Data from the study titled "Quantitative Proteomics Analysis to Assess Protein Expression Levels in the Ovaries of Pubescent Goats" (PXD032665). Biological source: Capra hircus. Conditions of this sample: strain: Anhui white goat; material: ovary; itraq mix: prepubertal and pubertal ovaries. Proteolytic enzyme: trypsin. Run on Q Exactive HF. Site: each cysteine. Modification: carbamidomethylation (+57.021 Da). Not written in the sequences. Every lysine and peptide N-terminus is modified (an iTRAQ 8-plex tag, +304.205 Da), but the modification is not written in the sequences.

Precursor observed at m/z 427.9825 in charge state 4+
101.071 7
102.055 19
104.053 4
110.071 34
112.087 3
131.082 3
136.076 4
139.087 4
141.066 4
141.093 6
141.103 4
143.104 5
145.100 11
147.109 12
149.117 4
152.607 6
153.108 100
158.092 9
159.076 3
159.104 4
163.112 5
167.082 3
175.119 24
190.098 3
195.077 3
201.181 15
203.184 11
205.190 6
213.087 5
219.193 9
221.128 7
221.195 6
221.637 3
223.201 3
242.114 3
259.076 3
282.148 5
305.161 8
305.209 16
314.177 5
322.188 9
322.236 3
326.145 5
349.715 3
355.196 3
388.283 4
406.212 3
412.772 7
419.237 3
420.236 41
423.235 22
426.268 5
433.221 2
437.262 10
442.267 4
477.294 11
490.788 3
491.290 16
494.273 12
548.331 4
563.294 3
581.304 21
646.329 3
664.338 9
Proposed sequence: DKEM[+15.9949]SATFR
Posterior probability: 99%
Mods: oxidation on M4
Chemical formula: C59[13C]14H121N19[15N]2O23S
Calculated mass: 1707.9075 Da
Error: -3.9 ppm
Cleavages seen: 7 of 8
Protein match: Lysophosphatidic acid receptor 1 (LPAR1, A0A8C2PF83)
Protein positions: 315-323
Protein's organism: Capra hircus
Neutral mass: 1707.901 Da
Order not shown by the fragments: K2-E3
Marked peaks: 175.119: y1; 322.188: y2; 423.235: y3; 494.273: y4; 581.304: y5; 420.236: b1; 491.290: b3²⁺; 158.092: y1-NH3; 305.161: y2-NH3; 406.212: y3-NH3; 563.294: y5-H2O; 282.148: y5-H2O²⁺; 664.338: y6-CH4SO; 102.055: Imm-E; 104.053: Imm-M; 112.087: Imm-R-NH3